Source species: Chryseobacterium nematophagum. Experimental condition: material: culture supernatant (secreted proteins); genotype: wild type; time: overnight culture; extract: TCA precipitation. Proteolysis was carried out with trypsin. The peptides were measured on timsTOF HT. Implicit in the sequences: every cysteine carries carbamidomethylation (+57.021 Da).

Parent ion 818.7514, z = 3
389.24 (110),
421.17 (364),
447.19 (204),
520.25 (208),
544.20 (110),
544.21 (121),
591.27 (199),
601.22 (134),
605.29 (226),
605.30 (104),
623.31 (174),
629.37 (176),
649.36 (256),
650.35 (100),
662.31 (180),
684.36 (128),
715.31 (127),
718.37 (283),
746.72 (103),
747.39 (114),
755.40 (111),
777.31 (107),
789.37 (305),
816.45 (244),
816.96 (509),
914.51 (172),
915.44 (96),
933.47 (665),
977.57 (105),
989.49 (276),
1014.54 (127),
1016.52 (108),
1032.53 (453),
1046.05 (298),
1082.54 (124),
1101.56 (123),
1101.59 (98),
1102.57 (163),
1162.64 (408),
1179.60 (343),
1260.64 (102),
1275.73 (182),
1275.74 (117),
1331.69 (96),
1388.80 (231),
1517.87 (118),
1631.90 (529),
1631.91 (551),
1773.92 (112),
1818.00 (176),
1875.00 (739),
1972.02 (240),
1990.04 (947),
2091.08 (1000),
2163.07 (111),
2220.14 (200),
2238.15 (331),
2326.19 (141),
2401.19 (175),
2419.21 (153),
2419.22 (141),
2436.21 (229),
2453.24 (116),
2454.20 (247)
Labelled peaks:
2091.08	y18
1990.04	y17
1875.00	y16
1631.90	y14
1162.64	y10
2238.15	y19
1046.05	y18^2+
649.36	y5
2454.20	precursor
816.45	y14^2+
1972.02	y17-H2O
1388.80	y12
447.19	b4-H2O
2220.14	y19-H2O
1275.73	y11
629.37	y11-H2O^2+
1818.00	y15
1517.87	y13
389.24	y3
977.57	y8
746.72	y19^3+
Putative peptide: ESFTDGWNEILGQSLKPYLEK
Assignment confidence: 0.99
Intensity explained: 45% | Bond coverage: 13 of 20 | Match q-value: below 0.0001 | Protein: SRPBCC domain-containing protein (D1632_08890, A0A3M7LAE9) | Observed mass: 2453.232 Da | Order not fixed by the main ion series: E1-S2, G12-Q13, S14-K16, P17-Y18, L19-K21
Probable second peptide in the scan: DAAYVAAQNGTIVFVNTLDGSAAGK, 3+, precursor 818.42. Ions: b4 421.17, y7 605.29, b7 662.31, y10 933.47, y11 1032.53, y12 1179.60